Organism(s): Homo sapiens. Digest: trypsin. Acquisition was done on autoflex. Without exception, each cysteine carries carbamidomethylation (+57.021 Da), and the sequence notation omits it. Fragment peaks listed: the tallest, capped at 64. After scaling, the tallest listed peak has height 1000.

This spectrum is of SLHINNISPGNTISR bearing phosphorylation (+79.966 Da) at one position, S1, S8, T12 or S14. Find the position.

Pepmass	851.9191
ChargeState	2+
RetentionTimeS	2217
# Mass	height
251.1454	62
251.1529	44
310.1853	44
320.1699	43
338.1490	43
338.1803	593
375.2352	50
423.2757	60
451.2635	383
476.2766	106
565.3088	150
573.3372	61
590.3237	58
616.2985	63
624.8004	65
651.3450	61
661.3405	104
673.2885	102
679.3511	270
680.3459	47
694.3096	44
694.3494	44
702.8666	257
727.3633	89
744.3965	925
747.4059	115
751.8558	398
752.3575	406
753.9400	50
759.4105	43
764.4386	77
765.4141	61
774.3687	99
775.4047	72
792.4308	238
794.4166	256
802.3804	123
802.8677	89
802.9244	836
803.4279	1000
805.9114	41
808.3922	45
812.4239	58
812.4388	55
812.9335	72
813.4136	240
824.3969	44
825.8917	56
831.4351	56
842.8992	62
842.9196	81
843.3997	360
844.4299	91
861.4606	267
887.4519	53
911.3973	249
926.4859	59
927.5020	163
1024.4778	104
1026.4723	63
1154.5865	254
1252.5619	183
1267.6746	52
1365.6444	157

y4 at 476.2766, y5 at 590.3237 and y7 at 744.3965: consistent with S8, not with T12. Compatible with y4 at 476.2766, y5 at 590.3237 and y7 at 744.3965: S8. Not compatible: S14. Take b3 at 338.1803, b4 at 451.2635 and y13^2 at 751.8558: this evidence fits S8 and not S1. The modification is placed on S8, which gives SLHINNIS(ph)PGNTISR.

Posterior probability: 99%
Fragment assignments: [(375.2352, "y3"), (476.2766, "y4"), (590.3237, "y5"), (744.3965, "y7"), (911.3973, "y8"), (1024.4778, "y9"), (1252.5619, "y11"), (1365.6444, "y12"), (751.8558, "y13^2"), (808.3922, "y14^2"), (338.1803, "b3"), (451.2635, "b4"), (565.3088, "b5"), (679.3511, "b6"), (792.4308, "b7"), (727.3633, "y7-NH3"), (813.4136, "y8-H3PO4"), (1154.5865, "y11-H3PO4"), (1267.6746, "y12-H3PO4"), (702.8666, "y13-H3PO4^2"), (759.4105, "y14-H3PO4^2"), (320.1699, "b3-H2O"), (661.3405, "b6-H2O"), (775.4047, "b7-NH3"), (861.4606, "b8-H3PO4"), (310.1853, "a3"), (764.4386, "a7"), (802.9244, "p-H3PO4^2"), (843.3997, "p-NH3^2"), (752.3575, "y13^2 13C"), (803.4279, "p-H3PO4^2 13C")]